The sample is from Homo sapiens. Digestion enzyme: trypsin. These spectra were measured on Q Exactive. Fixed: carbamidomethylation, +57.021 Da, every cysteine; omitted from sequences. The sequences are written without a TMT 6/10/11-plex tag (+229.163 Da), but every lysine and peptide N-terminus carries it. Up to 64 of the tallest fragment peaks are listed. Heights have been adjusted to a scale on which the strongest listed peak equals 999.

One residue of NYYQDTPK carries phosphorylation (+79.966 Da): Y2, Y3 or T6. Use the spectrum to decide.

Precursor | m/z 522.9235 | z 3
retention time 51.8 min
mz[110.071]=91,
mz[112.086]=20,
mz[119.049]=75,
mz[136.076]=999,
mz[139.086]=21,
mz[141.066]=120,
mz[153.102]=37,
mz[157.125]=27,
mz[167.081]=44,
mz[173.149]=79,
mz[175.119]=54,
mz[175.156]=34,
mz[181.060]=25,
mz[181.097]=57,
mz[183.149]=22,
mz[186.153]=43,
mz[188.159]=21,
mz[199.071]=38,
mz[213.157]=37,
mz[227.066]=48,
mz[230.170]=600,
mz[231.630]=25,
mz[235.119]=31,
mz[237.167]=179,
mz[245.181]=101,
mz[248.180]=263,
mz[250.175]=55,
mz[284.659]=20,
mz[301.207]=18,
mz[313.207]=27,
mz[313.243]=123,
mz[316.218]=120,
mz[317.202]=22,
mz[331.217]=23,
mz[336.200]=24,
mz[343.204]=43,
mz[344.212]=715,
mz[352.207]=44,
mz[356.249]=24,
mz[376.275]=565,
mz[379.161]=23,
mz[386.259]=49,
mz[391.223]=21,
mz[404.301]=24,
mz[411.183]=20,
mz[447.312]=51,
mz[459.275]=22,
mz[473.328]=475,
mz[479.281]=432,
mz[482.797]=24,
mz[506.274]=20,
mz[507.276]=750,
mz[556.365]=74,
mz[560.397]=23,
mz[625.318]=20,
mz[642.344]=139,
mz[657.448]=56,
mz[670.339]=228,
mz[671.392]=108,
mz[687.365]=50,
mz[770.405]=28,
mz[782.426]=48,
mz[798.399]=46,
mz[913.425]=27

Site: T6. Peptide: NYYQDT[Phospho]PK. Modification at T6 explains b3 at 670.339, b4 at 798.399 and b5 at 913.425; modification at Y3 does not. The ion evidence from b2 at 507.276, b3 at 670.339 and b4 at 798.399 matches a modified T6 and not a modification on Y2.

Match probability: 99%
Peak assignments:
136.076 → Imm-Y
230.170 → intact tag
237.167 → y2^2+
316.218 → a1
336.200 → y4-98^2+
344.212 → b1
376.275 → y1
473.328 → y2
479.281 → a2
507.276 → b2
556.365 → y3-98
642.344 → a3
670.339 → b3
671.392 → y4-98
770.405 → a4
798.399 → b4
913.425 → b5